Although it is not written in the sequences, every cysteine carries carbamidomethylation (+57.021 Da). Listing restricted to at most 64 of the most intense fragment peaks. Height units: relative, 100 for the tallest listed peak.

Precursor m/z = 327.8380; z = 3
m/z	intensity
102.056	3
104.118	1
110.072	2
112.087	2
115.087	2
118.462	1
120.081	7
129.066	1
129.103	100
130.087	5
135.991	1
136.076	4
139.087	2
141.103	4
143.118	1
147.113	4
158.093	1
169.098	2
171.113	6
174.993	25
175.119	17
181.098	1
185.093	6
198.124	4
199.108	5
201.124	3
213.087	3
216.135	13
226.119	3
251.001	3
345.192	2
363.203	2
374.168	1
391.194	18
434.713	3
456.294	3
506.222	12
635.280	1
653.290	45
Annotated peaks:
y(1) 175.119
y(3) 391.194
y(4) 506.222
y(5) 653.290
y(7)++ 434.713
b(2) 201.124
y(1)-NH3 158.093
y(3)-NH3 374.168
y(5)-H2O 635.280
int. SKF-H2O 345.192
int. SKF 363.203
immonium E 102.056
immonium R-NH3 112.087
immonium F 120.081
Proposed sequence: LSKFDSER
Confidence in the match: confident, 99%
Calculated monoisotopic mass: 980.4927 Da; Error: -0.5 ppm; Share of listed intensity explained: 37%; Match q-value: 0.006; Protein: AP-2 complex subunit mu (Ap2m1, P84091); Observed mass: 980.492 Da; Residues the ladder does not order: S6-E7

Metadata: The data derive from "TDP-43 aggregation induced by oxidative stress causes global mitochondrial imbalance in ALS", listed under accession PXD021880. Sample species: Mus musculus. The digest was prepared with trypsin. Run on Q Exactive HF. Note that fragments of known charge are reported as if singly charged.